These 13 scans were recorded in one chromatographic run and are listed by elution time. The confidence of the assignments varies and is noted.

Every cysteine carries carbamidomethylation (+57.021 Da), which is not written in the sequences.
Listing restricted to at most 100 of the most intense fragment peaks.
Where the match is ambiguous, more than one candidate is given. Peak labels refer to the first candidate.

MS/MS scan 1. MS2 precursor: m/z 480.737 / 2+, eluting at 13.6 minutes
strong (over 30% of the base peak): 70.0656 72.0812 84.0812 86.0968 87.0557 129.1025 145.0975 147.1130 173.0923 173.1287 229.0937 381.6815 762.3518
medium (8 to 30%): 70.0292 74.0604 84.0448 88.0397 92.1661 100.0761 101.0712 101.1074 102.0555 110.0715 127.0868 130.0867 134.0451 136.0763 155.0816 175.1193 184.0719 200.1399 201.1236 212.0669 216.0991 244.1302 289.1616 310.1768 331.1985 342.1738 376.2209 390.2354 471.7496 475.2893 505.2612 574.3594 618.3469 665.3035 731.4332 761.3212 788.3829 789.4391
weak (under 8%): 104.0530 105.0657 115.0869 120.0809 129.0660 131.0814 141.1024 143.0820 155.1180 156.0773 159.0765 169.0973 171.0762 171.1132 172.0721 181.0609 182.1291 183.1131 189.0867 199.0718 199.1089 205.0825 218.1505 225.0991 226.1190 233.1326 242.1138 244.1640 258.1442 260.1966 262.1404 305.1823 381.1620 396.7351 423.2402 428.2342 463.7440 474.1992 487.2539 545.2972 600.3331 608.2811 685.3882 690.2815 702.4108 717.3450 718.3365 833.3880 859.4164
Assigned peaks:
- y1 +K, 147.1130
- y3 +PS, 331.1985
- y5 +VD, 545.2972
- y7 +GD, 717.3450
- y8 +A, 788.3829
- y9 +A, 859.4164
- b2 +TA, 173.0923
- b3 +A, 244.1302
- y1-H2O, 129.1025
- y1-NH3, 130.0867
- b2-H2O, 155.0816
- b3-H2O, 226.1190
- a1, 74.0604
- a2, 145.0975
- P immonium, 70.0656
- V immonium, 72.0812
- K-NH3 immonium, 84.0812
- D immonium, 88.0397
- K immonium, 101.1074
Suggested sequence: TAAGDVDPSK
Conf.: 0.99
Not ruled out: none
Monoisotopic mass: 959.4560 Da | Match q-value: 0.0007 | Specificity: one end was not made by the enzyme

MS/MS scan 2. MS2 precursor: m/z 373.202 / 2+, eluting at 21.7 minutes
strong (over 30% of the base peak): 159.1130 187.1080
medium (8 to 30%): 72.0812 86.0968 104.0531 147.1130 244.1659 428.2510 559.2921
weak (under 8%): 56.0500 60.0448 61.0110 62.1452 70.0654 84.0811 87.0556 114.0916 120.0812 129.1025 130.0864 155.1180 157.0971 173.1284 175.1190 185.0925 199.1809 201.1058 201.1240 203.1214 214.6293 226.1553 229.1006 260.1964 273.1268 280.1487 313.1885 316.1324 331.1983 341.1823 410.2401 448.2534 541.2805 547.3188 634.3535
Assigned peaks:
- y1 +K, 147.1130
- y2 +P, 244.1659
- y3 +S, 331.1983
- y4 +P, 428.2510
- y4++, 214.6293
- y5 +M, 559.2921
- y5++, 280.1487
- b2 +SV, 187.1080
- y1-H2O, 129.1025
- y1-NH3, 130.0864
- y2-H2O, 226.1553
- y3-H2O, 313.1885
- y4-H2O, 410.2401
- y5-H2O, 541.2805
- a1, 60.0448
- a2, 159.1130
- internal-PS-CO, 157.0971
- internal-PS, 185.0925
- internal-MP-CO, 201.1058
- internal-MP, 229.1006
- internal-MPS, 316.1324
- P immonium, 70.0654
- V immonium, 72.0812
- K-NH3 immonium, 84.0811
- M immonium, 104.0531
Suggested sequence: SVMPSPK
Conf.: 0.99
Not ruled out: none
Monoisotopic mass: 744.3840 Da | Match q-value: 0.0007 | Specificity: one end was not made by the enzyme

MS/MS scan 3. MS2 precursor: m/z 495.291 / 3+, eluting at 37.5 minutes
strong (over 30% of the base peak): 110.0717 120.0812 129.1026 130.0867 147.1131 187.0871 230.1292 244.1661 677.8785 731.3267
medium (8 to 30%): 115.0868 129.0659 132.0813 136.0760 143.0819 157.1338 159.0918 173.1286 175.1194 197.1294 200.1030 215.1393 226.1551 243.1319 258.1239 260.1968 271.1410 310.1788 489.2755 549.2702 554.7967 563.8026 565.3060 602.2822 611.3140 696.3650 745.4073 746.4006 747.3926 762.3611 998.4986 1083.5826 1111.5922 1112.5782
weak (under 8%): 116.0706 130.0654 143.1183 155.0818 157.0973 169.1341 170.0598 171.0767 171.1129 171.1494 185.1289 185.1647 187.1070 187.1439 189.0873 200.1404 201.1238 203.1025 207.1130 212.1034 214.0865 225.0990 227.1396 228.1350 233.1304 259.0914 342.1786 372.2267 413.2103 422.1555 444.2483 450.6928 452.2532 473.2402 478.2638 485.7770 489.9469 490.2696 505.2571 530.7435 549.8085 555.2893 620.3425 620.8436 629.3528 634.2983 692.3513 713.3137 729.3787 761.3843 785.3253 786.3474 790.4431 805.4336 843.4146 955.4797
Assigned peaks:
- y1 +K, 147.1131
- y2 +P, 244.1661
- y7, 790.4431
- y11++, 629.3528
- y12++ +P, 677.8785
- y12+++, 452.2532
- b2 +KP, 226.1551
- b9++, 490.2696
- b10++ +F, 563.8026
- b11++ +L, 620.3425
- y1-H2O, 129.1026
- y1-NH3, 130.0867
- y2-NH3, 227.1396
- y11-NH3++, 620.8436
- b10-H2O++, 554.7967
- b10-NH3++, 555.2893
- precursor-NH3+++, 489.2755
- internal-PVRPD, 565.3060
- F immonium, 120.0812
Suggested sequence: KPVRPDQASFLPK selected as M+1
Conf.: 0.99
Not ruled out: none
Monoisotopic mass: 1481.8354 Da | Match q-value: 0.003

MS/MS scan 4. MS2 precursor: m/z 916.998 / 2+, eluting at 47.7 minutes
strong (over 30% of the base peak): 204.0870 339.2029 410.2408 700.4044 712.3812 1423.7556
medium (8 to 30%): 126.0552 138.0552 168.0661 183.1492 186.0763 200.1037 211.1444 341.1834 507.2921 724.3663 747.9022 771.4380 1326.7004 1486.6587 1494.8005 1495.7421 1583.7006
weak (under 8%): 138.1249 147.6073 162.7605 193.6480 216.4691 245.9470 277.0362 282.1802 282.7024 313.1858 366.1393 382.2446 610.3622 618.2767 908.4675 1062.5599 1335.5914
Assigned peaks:
- y7, 700.4044
- y8 +A, 771.4380
- y14, 1326.7004
- y15 +P, 1423.7556
- y15++, 712.3812
- y16 +A, 1494.8005
- y16++, 747.9022
- b2 +PL, 211.1444
- b3 +Q, 339.2029
- b4 +A, 410.2408
- b5 +P, 507.2921
- b11, 1062.5599
- a2, 183.1492
- a4, 382.2446
- internal-QA, 200.1037
- internal-LQA, 313.1858
Suggested sequence: PLQAPPTSAAQAPAQGLSK
Conf.: 0.90
Not ruled out: none
Monoisotopic mass: 1831.9792 Da | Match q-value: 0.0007

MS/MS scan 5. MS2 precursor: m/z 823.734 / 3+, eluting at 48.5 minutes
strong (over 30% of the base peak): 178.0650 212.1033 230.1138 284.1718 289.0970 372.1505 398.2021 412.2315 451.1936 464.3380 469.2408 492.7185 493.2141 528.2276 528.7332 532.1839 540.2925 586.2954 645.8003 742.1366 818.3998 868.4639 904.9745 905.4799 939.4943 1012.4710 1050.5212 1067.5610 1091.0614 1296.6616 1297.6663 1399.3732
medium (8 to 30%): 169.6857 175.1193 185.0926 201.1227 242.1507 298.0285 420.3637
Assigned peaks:
- y2 +HK, 284.1718
- y3 +Q, 412.2315
- y4 +Q, 540.2925
- y7 +SQI, 868.4639
- y8 +A, 939.4943
- y9 +Q, 1067.5610
- y11 +TQ, 1296.6616
- y16++, 905.4799
- y19++ +NEQ, 1091.0614
- b2 +CQ, 289.0970
- b4 +NE, 532.1839
- internal-QNE, 372.1505
Suggested sequence: CQNEQLQ(deam)TAVTQQASQIQQHK
Conf.: 0.45
Not ruled out: CQNEQLQTAVTQ(deam)QASQIQQHK 0.30; CQNEQLQTAVTQQASQIQQHK selected as M+1 0.05; CQNEQ(deam)LQTAVTQQASQIQQHK 0.05

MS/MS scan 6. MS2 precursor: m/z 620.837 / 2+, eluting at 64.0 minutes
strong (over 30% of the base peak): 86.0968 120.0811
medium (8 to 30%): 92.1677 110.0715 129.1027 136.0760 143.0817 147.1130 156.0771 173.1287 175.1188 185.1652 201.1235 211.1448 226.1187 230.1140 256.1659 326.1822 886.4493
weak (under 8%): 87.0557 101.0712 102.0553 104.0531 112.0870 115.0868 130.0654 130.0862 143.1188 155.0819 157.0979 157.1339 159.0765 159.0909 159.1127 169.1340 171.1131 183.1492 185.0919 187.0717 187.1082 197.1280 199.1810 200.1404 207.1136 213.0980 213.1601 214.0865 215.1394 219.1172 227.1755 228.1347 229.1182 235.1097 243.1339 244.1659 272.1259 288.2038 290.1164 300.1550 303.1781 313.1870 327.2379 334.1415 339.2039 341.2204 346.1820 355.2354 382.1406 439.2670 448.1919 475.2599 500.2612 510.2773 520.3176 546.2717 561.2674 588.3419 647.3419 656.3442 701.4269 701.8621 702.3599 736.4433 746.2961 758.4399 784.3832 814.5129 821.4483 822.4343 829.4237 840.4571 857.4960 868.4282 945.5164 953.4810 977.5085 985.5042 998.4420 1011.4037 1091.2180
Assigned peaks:
- y1 +H, 156.0771
- y2 +G, 213.0980
- y3 +I, 326.1822
- y4 +I, 439.2670
- y8, 829.4237
- y9 +G, 886.4493
- b2 +AA, 143.0817
- b3 +L, 256.1659
- b4 +V, 355.2354
- y9-H2O, 868.4282
- a2, 115.0868
- a4, 327.2379
- internal-TTM, 334.1415
- internal-ALVG, 341.2204
- internal-TMI, 346.1820
- L/I immonium, 86.0968
- M immonium, 104.0531
- H immonium, 110.0715
Suggested sequence: AALVGGTTMIIGH
Conf.: 0.99
Not ruled out: none
Monoisotopic mass: 1239.6645 Da | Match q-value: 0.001 | Specificity: one end was not made by the enzyme

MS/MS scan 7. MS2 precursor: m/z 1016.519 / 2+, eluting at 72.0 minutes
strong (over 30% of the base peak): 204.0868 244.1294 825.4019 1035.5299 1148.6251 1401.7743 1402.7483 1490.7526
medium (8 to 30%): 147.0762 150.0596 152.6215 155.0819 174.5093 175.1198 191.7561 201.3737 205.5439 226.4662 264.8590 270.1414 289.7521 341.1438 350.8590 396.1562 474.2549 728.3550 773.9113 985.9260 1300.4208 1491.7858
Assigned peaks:
- y1 +R, 175.1198
- y6, 728.3550
- y7 +P, 825.4019
- y9 +PL, 1035.5299
- y10 +L, 1148.6251
- y13 +PGV, 1401.7743
Suggested sequence: DTTN(deam)PTPGVLPLPPPQACR
Conf.: 0.70
Not ruled out: DTTNPTPGVLPLPPPQACR selected as M+1 0.20
The extra dalton could be deamidation or an isotope peak.

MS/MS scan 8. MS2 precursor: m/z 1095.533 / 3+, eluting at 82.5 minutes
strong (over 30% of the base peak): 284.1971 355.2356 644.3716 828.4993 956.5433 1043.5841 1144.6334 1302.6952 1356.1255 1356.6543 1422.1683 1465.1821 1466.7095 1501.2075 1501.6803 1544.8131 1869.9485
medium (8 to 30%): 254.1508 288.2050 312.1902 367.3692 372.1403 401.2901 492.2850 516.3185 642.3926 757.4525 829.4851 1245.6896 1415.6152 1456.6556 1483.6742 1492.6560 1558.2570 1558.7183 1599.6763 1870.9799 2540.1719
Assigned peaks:
- y2 +IR, 288.2050
- y3 +I, 401.2901
- y4 +D, 516.3185
- y5 +Q, 644.3716
- y6 +I, 757.4525
- y7 +A, 828.4993
- y8 +Q, 956.5433
- y9 +S, 1043.5841
- y10 +T, 1144.6334
- y11 +T, 1245.6896
- y12 +G, 1302.6952
- y15 +GGQ, 1544.8131
- y18 +PDI, 1869.9485
- y25++, 1356.6543
- y26++ +M, 1422.1683
- y28++ +AS, 1501.2075
- b3 +AVL, 284.1971
- b4 +A, 355.2356
- b13, 1415.6152
- y27-H2O++, 1456.6556
- y28-NH3++, 1492.6560
Suggested sequence: AVLASMDN(deam)ENMHTPDIGGQGTTSQAIQDIIR
Conf.: 0.35
Not ruled out: AVLASMDNEN(deam)MHTPDIGGQGTTSQAIQDIIR 0.35; AVLASMDNENMHTPDIGGQGTTSQAIQDIIR selected as M+1 0.20

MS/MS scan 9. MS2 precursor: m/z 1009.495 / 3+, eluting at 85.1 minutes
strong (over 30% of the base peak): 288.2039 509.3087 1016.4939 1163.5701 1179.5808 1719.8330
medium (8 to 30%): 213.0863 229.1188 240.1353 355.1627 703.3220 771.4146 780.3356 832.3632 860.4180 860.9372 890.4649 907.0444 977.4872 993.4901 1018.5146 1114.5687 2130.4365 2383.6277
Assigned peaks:
- y10, 977.4872
- y12 +TT, 1179.5808
- y18, 1719.8330
- y18++, 860.4180
- y24++, 1114.5687
- internal-PAA, 240.1353
- internal-PAAD, 355.1627
- internal-PALAGV, 509.3087
Suggested sequence: DSLYTSMPALAGVPAADSVTTSTQTEAAAAK selected as M+1
Conf.: 0.60
Not ruled out: none

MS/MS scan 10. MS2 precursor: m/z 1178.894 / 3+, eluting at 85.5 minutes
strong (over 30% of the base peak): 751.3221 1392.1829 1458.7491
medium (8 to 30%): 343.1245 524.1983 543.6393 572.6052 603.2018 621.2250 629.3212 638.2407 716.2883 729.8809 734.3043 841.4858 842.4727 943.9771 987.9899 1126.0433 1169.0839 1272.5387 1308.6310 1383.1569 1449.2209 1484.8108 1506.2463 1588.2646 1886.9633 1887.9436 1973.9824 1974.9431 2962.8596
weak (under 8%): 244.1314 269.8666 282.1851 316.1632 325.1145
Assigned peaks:
- y8, 841.4858
- y15, 1458.7491
- y15++, 729.8809
- y19, 1886.9633
- y19++, 943.9771
- y20 +S, 1973.9824
- y23++ +SLY, 1169.0839
- y27++, 1392.1829
- b5, 524.1983
- b6 +N, 638.2407
- b7 +L, 751.3221
- y13-NH3++, 629.3212
- b4-H2O, 343.1245
- b7-NH3, 734.3043
- internal-PAF, 316.1632
Suggested sequence: SGSEYNLPAFMSLYSPTETPSGSSTTPSSGRPLK selected as M+1
Conf.: 0.35
Not ruled out: none

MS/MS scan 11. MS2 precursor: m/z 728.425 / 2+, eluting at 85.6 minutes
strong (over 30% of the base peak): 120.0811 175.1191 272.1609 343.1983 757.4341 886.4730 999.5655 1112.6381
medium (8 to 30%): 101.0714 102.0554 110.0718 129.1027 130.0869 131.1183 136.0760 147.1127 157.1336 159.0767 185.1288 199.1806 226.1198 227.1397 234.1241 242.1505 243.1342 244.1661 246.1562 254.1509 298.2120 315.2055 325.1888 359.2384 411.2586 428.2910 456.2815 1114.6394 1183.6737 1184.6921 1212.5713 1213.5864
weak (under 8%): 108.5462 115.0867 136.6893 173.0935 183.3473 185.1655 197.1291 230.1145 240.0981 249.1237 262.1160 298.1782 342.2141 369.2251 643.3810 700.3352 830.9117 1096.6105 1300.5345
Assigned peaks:
- y1 +R, 175.1191
- y8, 999.5655
- y9 +I, 1112.6381
- b2 +TG, 159.0767
- b3 +A, 230.1145
- b4 +I, 343.1983
- b5 +I, 456.2815
- b4-H2O, 325.1888
- a4, 315.2055
- a5, 428.2910
- internal-GAI, 242.1505
- internal-AII, 298.2120
- E immonium, 102.0554
Suggested sequence: TGAIIPELRSELR selected as M+1
Conf.: 0.65
Not ruled out: none

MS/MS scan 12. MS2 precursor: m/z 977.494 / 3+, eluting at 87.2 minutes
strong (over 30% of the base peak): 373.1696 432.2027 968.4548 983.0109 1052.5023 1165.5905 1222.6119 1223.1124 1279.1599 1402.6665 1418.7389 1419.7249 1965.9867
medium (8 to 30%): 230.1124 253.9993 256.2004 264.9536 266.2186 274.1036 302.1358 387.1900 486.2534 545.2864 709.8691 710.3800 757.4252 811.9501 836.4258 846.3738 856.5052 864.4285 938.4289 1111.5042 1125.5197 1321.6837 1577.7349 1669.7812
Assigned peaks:
- y9, 757.4252
- y10 +V, 856.5052
- y20++, 983.0109
- y24++, 1223.1124
- b3 +VSD, 302.1358
- b4 +A, 373.1696
- b5 +I, 486.2534
- internal-SDA, 274.1036
Suggested sequence: VSDAISTQ(deam)YPVVDHEFDAVVVGAGGAGLR
Conf.: 0.30
Not ruled out: VSDAISTQYPVVDHEFDAVVVGAGGAGLR selected as M+1 0.10

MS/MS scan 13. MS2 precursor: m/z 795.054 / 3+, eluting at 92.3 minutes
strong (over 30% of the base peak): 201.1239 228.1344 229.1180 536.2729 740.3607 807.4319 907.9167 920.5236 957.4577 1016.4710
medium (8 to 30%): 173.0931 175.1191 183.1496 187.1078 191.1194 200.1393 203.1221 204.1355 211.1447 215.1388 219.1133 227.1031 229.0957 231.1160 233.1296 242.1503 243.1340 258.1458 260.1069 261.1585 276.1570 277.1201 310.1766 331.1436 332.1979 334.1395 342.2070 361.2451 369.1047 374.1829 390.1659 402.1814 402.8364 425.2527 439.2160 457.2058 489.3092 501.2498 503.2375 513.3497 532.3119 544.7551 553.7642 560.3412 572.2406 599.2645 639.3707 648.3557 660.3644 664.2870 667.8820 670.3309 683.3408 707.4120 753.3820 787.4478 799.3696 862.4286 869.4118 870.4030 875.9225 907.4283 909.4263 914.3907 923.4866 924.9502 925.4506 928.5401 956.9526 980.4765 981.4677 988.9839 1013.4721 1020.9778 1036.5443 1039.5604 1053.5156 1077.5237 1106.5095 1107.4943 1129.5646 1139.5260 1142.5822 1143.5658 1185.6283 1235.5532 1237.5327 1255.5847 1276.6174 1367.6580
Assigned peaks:
- y2 +YK, 310.1766
- y3 +M(ox), 457.2058
- y4 +D, 572.2406
- y6 +NI, 799.3696
- y7 +D, 914.3907
- y9++ +PW, 599.2645
- y14++, 907.4283
- y15++ +V, 956.9526
- y16++ +Q, 1020.9778
- y17++ +L, 1077.5237
- b2 +DL, 229.1180
- b3 +L, 342.2070
- b10, 1185.6283
- y10-NH3++, 664.2870
- y15-CH4SO++, 924.9502
- y16-CH4SO++, 988.9839
- a2, 201.1239
- y15-CH4SO++ isotope, 925.4506
- y15++ isotope, 957.4577
Suggested sequence: DLLQVSRPEFPWDNIDM(ox)YK selected as M+1
Conf.: 0.90
Not ruled out: none
Monoisotopic mass: 2381.1362 Da
Looks chimeric with: NLNPHWNETFLFEGFPYEK [z=3] - b2 228.1344, y2 276.1570, y3 439.2160, y4 536.2729, y5 683.3408, y6 740.3607, y8 1016.4710, b9 1106.5095, y9 1129.5646

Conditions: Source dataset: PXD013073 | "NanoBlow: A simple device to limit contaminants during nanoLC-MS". Derived from Mus musculus. The study tests a simple gas-curtain device (NanoBlow) that keeps contaminant ions out of the mass spectrometer inlet during nanoLC-MS. A mouse brain tryptic digest was injected repeatedly at two peptide loads to follow contaminant build-up and peptide identifications over many injections. Sample details: material: brain tryptic digest; dose: 100 ng peptide injected. The proteins had been digested by trypsin. The peptide ions were fragmented by HCD; the mass spectrometer was Q Exactive.